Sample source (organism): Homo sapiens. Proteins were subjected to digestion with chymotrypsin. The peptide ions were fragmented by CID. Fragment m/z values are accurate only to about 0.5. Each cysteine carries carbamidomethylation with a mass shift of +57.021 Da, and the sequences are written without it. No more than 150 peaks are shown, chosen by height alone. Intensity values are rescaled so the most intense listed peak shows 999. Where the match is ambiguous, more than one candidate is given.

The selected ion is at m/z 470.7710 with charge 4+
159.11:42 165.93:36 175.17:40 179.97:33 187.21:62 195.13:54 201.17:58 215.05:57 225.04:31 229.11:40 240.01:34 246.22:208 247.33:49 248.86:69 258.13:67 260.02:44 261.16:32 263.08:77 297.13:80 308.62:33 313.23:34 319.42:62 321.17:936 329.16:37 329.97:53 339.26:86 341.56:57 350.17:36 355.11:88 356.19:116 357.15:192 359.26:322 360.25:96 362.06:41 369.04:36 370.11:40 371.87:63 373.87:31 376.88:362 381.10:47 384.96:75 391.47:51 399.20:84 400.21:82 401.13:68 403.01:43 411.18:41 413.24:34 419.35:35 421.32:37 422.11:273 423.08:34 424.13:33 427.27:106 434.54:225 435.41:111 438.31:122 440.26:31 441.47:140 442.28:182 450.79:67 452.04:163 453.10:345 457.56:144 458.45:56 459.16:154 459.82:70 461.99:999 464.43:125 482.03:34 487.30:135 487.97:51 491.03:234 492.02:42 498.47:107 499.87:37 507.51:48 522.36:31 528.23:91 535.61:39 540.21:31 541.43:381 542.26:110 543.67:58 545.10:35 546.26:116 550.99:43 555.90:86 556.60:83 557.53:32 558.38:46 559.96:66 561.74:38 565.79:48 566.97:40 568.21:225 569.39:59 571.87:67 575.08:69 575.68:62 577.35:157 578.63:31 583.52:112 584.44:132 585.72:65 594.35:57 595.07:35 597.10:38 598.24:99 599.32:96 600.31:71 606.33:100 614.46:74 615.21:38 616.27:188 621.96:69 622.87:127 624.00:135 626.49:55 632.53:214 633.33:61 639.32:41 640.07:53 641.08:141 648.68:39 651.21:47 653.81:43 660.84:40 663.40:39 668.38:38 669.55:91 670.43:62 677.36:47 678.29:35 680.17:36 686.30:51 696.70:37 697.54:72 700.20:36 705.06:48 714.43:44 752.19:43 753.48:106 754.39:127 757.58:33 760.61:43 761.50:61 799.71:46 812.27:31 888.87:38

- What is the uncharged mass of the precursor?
  Neutral mass: 1879.055 Da; formula: (m/z − 1.00728) × 4.

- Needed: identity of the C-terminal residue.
  L/I, that is, leucine or isoleucine.

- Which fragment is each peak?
  - 376.88: y8²⁺
- 434.54: y9²⁺
- 487.30: y5
- 491.03: y10²⁺
- 498.47: b10-H2O²⁺ or b15³⁺
- 541.43: y11²⁺
- 558.38: y6
- 598.24: y12²⁺
- 686.30: b7

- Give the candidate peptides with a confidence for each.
    QTKAISGLTIDGHAVGAKL: 99%

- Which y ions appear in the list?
  y5, y6, y8, y9, y10, y11 and y12.